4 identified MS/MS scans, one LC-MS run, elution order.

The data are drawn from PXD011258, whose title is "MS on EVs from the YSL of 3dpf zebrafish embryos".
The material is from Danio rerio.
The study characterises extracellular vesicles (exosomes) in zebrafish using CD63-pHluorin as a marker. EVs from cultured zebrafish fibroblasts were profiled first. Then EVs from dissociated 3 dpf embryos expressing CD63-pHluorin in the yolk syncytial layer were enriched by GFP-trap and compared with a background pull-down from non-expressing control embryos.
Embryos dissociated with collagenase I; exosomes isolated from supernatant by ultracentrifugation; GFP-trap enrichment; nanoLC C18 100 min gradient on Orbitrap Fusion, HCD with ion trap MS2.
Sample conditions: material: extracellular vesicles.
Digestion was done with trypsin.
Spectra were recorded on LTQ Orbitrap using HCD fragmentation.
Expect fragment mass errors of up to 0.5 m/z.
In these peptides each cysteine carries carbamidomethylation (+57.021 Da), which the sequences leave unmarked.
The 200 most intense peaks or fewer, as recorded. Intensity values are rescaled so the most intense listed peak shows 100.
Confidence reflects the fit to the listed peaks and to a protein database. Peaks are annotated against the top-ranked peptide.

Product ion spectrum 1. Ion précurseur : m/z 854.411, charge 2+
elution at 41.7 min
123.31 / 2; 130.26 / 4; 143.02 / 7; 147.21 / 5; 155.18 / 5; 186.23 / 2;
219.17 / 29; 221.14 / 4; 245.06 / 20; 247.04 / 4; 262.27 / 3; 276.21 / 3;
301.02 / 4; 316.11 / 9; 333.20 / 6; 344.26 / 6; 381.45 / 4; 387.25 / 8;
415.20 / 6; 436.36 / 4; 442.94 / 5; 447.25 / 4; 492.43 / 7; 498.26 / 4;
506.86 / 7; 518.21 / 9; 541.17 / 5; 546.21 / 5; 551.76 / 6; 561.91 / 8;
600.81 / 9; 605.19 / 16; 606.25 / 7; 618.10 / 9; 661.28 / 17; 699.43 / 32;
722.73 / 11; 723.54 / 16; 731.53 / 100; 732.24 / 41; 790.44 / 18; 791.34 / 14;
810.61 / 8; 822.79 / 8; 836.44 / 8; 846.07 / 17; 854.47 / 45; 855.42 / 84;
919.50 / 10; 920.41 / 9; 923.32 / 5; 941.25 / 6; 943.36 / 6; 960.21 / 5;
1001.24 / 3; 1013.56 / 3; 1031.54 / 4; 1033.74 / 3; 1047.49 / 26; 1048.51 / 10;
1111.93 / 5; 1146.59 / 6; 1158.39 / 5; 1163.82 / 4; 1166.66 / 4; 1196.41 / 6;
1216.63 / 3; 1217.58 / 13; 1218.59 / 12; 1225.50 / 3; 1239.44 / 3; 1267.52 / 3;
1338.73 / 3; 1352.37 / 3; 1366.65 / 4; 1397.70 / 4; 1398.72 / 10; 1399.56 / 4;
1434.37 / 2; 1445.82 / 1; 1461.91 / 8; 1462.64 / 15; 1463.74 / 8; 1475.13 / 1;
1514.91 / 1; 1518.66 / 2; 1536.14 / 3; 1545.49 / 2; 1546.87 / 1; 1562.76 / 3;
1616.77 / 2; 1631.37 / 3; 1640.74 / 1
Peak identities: 219.17 is a2 | 245.06 is y2-NH3 | 247.04 is b2 | 316.11 is a3 | 344.26 is b3 | 387.25 is y8-H2O++ | 447.25 is y4 | 518.21 is y5 | 605.19 is y6 | 606.25 is y6 iso1 | 661.28 is b6 | 731.53 is y14++ | 791.34 is y8 | 919.50 is y9 | 1047.49 is y10 | 1048.51 is y10 iso1 | 1146.59 is y11 | 1217.58 is y12 | 1218.59 is y12 iso1
Best hit: M(+15.99)VPM(+15.99)AVQQSVSAANSR (confidence 99%)
PTMs: oxidation on M1 and oxidation on M4
Elemental formula: C68H118N22O25S2
Share of listed intensity explained: 36%
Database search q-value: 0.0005
Source protein: Programmed cell death 6-interacting protein (pdcd6ip, A0A8M2B6D5)

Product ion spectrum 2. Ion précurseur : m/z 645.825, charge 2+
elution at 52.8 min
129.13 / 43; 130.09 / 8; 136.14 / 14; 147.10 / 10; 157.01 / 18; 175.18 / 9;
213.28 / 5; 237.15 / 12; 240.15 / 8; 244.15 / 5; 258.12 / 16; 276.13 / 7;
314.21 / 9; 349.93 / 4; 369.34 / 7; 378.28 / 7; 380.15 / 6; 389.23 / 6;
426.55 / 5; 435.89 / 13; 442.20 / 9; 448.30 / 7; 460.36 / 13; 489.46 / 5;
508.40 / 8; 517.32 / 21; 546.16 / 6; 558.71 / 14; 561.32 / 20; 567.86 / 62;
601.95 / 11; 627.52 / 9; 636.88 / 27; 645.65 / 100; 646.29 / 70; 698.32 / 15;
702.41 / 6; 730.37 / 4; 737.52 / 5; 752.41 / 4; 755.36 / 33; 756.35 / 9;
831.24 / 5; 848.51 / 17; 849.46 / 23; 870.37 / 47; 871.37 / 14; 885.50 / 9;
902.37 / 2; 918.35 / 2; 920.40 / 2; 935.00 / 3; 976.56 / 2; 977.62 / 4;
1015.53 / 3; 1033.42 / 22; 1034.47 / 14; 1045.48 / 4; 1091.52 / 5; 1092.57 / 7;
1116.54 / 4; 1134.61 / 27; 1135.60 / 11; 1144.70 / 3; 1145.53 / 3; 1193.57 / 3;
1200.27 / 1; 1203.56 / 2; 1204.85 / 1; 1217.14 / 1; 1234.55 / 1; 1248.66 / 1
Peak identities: 129.13 is y1-H2O | 147.10 is y1 | 244.15 is b2 | 258.12 is y2-H2O | 276.13 is y2 | 389.23 is y3 | 442.20 is y4-H2O | 460.36 is y4 | 508.40 is b9++ | 636.88 is prec-H2O++ | 702.41 is b6 | 831.24 is b7 | 885.50 is b8-NH3 | 902.37 is b8 | 918.35 is y8 | 1015.53 is b9 | 1116.54 is a10
Best hit: KDEELSEALEK (confidence 90%)
PTMs: none
Elemental formula: C54H91N13O23
Share of listed intensity explained: 19%
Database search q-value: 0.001
Source protein: Tumor susceptibility 101a (tsg101a, Q6IQ70)

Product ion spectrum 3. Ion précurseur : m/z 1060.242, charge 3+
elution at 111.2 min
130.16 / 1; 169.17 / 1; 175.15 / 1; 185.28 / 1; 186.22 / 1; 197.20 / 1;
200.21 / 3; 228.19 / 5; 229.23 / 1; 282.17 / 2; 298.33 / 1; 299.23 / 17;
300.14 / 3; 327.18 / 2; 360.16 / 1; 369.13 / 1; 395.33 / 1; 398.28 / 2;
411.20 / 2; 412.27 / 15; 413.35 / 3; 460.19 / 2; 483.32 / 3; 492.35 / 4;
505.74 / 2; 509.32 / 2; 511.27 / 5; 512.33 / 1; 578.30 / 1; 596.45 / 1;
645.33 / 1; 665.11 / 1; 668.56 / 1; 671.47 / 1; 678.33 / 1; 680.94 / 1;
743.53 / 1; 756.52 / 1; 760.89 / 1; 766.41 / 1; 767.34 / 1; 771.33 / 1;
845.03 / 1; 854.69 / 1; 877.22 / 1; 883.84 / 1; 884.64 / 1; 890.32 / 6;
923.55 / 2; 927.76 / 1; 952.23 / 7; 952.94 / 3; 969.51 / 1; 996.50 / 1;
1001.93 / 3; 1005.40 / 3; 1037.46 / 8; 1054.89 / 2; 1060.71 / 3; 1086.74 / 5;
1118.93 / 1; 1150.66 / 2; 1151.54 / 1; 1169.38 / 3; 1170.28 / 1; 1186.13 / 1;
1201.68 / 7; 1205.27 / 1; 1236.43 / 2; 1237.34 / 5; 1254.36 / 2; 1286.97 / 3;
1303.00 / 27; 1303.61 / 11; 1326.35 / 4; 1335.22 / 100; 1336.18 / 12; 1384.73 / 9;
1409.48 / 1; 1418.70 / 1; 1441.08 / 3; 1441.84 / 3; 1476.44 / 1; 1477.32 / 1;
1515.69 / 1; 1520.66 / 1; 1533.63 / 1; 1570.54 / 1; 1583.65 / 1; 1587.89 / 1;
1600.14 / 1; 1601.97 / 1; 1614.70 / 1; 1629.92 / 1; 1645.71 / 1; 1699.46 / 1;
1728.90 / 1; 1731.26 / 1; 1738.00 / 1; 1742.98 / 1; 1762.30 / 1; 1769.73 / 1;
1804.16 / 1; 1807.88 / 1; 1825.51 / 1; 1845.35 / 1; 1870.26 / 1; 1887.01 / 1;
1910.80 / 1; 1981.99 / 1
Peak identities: 200.21 is a2 | 228.19 is b2 | 299.23 is b3 | 327.18 is y3-H2O | 412.27 is b4 | 413.35 is b4 iso1 | 483.32 is a5 | 492.35 is y4 | 511.27 is b5 | 512.33 is b5 iso1 | 890.32 is y27+++ | 952.23 is y19++ | 1001.93 is y20++ | 1037.46 is y21++ | 1086.74 is y22++ | 1286.97 is b27++ | 1384.73 is y28++ | 1441.08 is y29++
Best hit: NLALVPVATQVAVPSSVGGMVRPVTGADM(+15.99)GIR (confidence 85%)
PTMs: oxidation on M29
Elemental formula: C137H236N40O42S2
Share of listed intensity explained: 29%
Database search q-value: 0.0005
Source protein: Sdcbp protein (sdcbp2, Q803J6)

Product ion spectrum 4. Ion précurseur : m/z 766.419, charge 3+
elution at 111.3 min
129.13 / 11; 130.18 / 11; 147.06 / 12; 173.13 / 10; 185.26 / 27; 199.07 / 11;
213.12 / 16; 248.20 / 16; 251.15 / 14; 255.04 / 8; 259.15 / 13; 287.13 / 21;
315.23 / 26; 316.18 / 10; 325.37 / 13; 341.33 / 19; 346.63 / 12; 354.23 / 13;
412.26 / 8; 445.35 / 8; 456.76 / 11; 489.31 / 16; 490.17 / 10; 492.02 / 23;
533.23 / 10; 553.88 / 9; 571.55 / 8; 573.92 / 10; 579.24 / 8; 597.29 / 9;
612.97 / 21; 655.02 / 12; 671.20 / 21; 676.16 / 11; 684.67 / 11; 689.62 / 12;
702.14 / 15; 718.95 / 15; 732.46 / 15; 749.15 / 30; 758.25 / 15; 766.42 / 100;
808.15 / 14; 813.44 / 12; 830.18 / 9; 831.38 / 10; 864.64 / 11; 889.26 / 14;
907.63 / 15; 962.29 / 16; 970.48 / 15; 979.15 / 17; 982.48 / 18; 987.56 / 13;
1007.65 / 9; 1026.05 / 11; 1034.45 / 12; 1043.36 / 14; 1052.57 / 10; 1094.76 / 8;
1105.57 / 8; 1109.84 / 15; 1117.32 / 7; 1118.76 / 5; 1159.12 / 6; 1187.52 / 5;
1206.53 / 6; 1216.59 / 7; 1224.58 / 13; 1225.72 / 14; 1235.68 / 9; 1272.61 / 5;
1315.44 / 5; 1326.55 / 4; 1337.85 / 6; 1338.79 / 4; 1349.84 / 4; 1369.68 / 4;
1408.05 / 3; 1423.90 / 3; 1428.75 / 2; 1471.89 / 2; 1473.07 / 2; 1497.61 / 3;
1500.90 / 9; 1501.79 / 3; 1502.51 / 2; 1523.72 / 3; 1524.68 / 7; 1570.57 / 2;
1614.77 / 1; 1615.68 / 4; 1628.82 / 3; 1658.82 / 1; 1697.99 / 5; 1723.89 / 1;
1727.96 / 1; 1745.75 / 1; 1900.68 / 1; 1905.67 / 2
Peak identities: 129.13 is y1-H2O | 147.06 is y1 | 185.26 is a2 | 213.12 is b2 | 315.23 is y2-H2O | 341.33 is b3 | 533.23 is y4 | 612.97 is y11++ | 808.15 is y14++ | 864.64 is y15++ | 979.15 is y17++ | 982.48 is y9 | 1043.36 is y18++ | 1187.52 is b10 | 1206.53 is y11-H2O | 1224.58 is y11 | 1315.44 is b11 | 1337.85 is y12 | 1338.79 is y12 iso1 | 1500.90 is y13 | 1501.79 is y13 iso1 | 1614.77 is y14 | 1727.96 is y15
Best hit: VLQQTLNYINQGIAHAVTWK (confidence 99%)
PTMs: none
Elemental formula: C105H165N29O29
Share of listed intensity explained: 25%
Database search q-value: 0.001
Source protein: Importin-7 (ipo7, Q6NYN3)